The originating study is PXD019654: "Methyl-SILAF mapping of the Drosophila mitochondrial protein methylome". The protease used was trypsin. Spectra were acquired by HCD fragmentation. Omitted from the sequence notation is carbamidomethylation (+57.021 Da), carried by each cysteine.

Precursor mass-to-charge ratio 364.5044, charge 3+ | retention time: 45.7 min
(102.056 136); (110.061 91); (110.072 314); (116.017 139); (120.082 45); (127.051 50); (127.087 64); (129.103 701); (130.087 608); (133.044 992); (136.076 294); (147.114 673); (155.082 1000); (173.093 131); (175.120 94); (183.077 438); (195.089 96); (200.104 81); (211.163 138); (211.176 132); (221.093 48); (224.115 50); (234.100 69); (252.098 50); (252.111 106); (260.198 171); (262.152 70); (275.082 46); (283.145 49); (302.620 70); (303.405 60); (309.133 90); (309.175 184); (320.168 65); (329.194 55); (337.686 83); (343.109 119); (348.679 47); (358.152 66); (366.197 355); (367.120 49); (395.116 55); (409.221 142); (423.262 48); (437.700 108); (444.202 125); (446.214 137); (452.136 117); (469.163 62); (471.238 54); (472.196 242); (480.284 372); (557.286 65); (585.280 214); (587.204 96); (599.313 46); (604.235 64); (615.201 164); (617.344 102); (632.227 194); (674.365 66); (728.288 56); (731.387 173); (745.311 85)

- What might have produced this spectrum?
  EACGGHGYLK (confidence 0.99)

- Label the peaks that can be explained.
  * 133.044 = imm C(cam)
* 129.103 = y1-H2O
* 147.114 = y1
* 130.087 = y1-NH3
* 183.077 = b2-H2O
* 480.284 = y4
* 366.197 = y7++
* 110.072 = imm H
* 136.076 = imm Y
* 309.175 = y5++
* 731.387 = y7
* 260.198 = y2
* 446.214 = y8++
* 102.056 = a1
* 173.093 = a2
* 343.109 = b3-H2O
* 437.700 = y8-NH3++
* 252.111 = int(GGH)
* 617.344 = y5
* 195.089 = int(GH)
* 309.133 = int(GGHG)
* 337.686 = y6++
* 674.365 = y6
* 358.152 = int(HGY)
* 471.238 = int(HGYL)
* 221.093 = int(GY)
* 423.262 = y3
* 275.082 = int(CGG)

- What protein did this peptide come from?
  Acyl-coenzyme A oxidase (Acox3, B7Z028), residues 453 to 462.

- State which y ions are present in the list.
  y1, y2, y3, y4, y5, y6, y7 and y8.

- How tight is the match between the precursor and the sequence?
  The theoretical value, m/z 364.5028, yields a relative error of +4.4 ppm.